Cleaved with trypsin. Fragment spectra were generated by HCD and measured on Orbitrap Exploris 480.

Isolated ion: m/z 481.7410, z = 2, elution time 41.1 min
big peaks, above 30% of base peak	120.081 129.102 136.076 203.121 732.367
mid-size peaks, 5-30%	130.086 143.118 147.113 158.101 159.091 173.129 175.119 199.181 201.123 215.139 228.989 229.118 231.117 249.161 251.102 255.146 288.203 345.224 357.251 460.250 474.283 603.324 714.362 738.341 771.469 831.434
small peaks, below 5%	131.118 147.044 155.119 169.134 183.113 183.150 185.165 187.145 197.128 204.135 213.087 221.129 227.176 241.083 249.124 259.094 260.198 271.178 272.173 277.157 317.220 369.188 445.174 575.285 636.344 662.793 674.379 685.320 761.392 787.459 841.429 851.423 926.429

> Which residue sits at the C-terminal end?
R (arginine).

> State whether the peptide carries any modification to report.
No, there is none to report.

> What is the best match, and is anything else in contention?
* MVEEWIR (confidence 99%)

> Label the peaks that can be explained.
159.091 imm W | 175.119 y1 | 203.121 a2 | 231.117 b2 | 271.178 y2-NH3 | 288.203 y2 | 445.174 internal-EEW | 474.283 y3 | 603.324 y4 | 714.362 y5-H2O | 732.367 y5 | 831.434 y6